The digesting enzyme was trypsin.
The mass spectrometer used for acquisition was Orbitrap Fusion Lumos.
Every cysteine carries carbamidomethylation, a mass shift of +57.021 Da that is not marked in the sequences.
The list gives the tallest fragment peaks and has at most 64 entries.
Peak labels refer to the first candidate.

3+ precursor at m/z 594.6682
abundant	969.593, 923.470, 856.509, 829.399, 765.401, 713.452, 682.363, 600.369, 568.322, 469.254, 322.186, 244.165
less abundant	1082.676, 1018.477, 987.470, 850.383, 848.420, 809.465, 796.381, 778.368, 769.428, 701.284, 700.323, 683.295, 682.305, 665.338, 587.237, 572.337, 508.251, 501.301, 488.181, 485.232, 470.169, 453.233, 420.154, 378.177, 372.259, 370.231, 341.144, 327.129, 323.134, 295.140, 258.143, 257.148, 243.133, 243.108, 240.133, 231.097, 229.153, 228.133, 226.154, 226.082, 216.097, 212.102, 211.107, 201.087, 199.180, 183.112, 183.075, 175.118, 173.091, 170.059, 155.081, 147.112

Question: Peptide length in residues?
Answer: Residue count: 15.

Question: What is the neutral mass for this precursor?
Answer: Neutral mass = 3 × (m/z − 1.00728) = 1780.983 Da.

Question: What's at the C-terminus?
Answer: Lysine [K].

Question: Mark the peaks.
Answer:
147.112 y_1
211.107 b_2-17
226.154 y_2-18
228.133 b_2
244.165 y_2
370.231 internal-IIE(me)
372.259 y_3
501.301 y_4
600.369 y_5
682.305 b_6-18
683.295 b_6-17
700.323 b_6
713.452 y_6
769.428 y_13-17^2+
796.381 b_7-17
856.509 y_7
969.593 y_8
1082.676 y_9

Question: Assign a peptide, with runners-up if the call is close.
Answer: LNQNTEIIE(me)LVEKPK
Reliability: 0.90

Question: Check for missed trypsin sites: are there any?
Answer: Count: 0.